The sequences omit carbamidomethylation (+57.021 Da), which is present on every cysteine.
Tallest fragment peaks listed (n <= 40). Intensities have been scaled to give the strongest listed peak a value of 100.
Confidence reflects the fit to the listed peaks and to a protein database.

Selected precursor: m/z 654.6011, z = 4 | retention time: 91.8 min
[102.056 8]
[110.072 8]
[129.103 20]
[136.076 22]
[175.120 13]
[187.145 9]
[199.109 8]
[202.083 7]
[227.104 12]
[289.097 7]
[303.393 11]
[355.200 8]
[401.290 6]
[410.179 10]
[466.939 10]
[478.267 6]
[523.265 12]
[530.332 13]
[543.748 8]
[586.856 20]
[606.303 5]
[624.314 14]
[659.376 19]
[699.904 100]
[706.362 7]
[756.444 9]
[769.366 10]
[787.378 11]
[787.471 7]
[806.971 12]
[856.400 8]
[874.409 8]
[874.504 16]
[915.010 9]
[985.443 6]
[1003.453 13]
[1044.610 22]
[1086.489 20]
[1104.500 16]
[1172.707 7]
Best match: SNAHLTYSETLPEKGLSKEEILR 0.99
PTMs: none
Molecular formula: C114H187N31O39
Mass error: +5.7 ppm
Share of listed intensity explained: 89%
Backbone bonds with an ion: 17 of 22
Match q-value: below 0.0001
Source protein: Sphingosine-1-phosphate lyase (Sply, Q9V7Y2)
Position in protein: 93-115
Protein's organism: Drosophila melanogaster
Observed mass: 2614.375 Da
Stretches of unproven order: S1-N2, A3-H4, P12-E13, G15-L16
Marked peaks:
  175.120 y1+
  401.290 y3+
  530.332 y4+
  659.376 y5+
  787.471 y6+
  874.504 y7+
  1044.610 y9+
  1172.707 y10+
  586.856 y10++
  699.904 y12++
  466.939 y12+++
  756.444 y13++
  806.971 y14++
  915.010 y16++
  202.083 b2+
  410.179 b4+
  523.265 b5+
  624.314 b6+
  787.378 b7+
  874.409 b8+
  1003.453 b9+
  1104.500 b10+
  606.303 b6-H2O+
  769.366 b7-H2O+
  856.400 b8-H2O+
  985.443 b9-H2O+
  1086.489 b10-H2O+
  543.748 b10-H2O++
  199.109 int. PE-CO
  227.104 int. PE
  355.200 int. PEK
  102.056 Imm-E
  110.072 Imm-H
  136.076 Imm-Y

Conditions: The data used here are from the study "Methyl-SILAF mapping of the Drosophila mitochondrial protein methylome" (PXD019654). The sample under study is from Drosophila melanogaster. Peptides were produced with trypsin as the protease. Fragmentation technique: HCD.